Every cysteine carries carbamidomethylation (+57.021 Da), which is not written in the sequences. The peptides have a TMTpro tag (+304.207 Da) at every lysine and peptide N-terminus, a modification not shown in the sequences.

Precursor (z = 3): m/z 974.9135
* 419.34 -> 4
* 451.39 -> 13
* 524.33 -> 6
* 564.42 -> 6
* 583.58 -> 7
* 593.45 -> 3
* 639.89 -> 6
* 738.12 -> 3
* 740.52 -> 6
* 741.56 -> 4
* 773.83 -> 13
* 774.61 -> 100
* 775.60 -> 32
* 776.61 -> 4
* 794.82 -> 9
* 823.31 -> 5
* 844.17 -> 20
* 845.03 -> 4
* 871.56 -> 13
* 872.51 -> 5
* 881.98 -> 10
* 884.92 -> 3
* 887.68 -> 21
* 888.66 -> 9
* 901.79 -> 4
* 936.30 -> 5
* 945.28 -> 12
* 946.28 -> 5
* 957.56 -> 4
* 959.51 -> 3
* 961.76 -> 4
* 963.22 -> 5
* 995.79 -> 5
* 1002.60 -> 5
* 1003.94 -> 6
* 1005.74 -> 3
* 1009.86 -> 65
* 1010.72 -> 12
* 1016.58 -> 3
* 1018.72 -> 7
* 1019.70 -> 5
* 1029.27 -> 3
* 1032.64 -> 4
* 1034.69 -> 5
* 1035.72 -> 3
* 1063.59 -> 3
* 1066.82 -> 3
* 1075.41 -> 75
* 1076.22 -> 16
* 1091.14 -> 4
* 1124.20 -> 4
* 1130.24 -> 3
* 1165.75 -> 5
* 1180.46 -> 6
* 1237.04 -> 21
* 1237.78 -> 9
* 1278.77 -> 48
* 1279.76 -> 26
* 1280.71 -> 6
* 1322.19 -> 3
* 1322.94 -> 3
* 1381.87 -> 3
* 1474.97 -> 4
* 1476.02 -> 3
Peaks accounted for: [(451.39, "y1+ +K"), (564.42, "y2+ +L"), (774.61, "y4+ +PL"), (887.68, "y5+ +L"), (1034.69, "y6+ +F"), (823.31, "y12++"), (419.34, "b1+ +N"), (1002.60, "b7+"), (1165.75, "b8+ +Y"), (1278.77, "b9+ +I"), (1474.97, "b11+ +PV"), (738.12, "b11++"), (794.82, "b12++ +L"), (844.17, "b13++ +V"), (945.28, "b15++ +DS"), (1018.72, "b16++ +F"), (1075.41, "b17++ +L"), (1237.04, "b20++ +PLL"), (1009.86, "b16-H2O++"), (775.60, "y4+ 13C"), (888.66, "y5+ 13C"), (1035.72, "y6+ 13C"), (1279.76, "b9+ 13C"), (1476.02, "b11+ 13C")]
Proposed peptide: NPSGLTQYIPVLVDSFLPLLK - near certain
Modifications: only the fixed ones
Formula: C126[13C]14H226N26[15N]4O36
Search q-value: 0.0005
Protein: Stalled ribosome sensor GCN1 (GCN1, Q92616)
Species: Homo sapiens
Residues the ladder does not order: P2-Q7, P10-V11, D14-S15, P18-L19

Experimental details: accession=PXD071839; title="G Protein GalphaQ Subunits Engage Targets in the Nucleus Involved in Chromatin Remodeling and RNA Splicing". The analysed material came from Homo sapiens. Recorded for this sample: strain: HEK293A; material: cells; extract: streptavidin pulldown of biotinylated proteins; multiplexed conditions: Galphaq(Q209L)-TurboID, Galphaq(wild type)-TurboID, TurboID-CaaX control. The peptides come from proteins digested with trypsin. Setup: Orbitrap Fusion, CID. Fragment m/z values are accurate only to about 0.5.